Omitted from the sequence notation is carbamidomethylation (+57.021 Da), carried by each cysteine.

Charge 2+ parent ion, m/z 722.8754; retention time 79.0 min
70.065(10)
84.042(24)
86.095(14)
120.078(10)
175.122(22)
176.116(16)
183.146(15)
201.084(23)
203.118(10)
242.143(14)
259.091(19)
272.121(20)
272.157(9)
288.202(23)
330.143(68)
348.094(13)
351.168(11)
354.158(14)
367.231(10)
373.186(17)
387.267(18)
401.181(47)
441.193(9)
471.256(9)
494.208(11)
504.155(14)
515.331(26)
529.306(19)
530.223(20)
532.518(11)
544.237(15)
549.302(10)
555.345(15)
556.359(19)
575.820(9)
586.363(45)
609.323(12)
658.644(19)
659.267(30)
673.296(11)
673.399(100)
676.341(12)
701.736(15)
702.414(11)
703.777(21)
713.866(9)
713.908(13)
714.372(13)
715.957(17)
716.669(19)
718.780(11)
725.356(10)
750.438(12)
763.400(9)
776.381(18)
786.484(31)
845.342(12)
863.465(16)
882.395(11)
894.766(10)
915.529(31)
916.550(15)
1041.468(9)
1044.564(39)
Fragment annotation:
175.122  y1 +R
288.202  y2 +L
387.267  y3 +V
515.331  y4 +Q
586.363  y5 +A
673.399  y6 +S
786.484  y7 +I
915.529  y8 +E
1044.564  y9 +E
330.143  b3 +(-17.03)-QFA
401.181  b4 +A
530.223  b5 +E
659.267  b6 +E
549.302  y10-H2O++
1041.468  b10-NH3
373.186  a4
713.866  p-H2O++
714.372  p-NH3++
201.084  internal AE
259.091  internal EE
272.121  internal AAE
86.095  imm. L/I
Candidates, best first:
1) (-17.03)-QFAAEEISAQVLR	0.99
Monoisotopic mass: 1443.7358 Da
Intensity explained: 53%
Cleavages seen: 10 of 12
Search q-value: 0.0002
Observed mass: 1443.736 Da

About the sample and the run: Taxonomy: Morus alba. Conditions of this sample: material: suspension culture cells; extract: total protein, phenol extraction, tryptic digest; time: 72 h. Digestion of the proteins employed trypsin. How were the spectra acquired? On 6550 iFunnel Q-TOF LC/MS, using CID.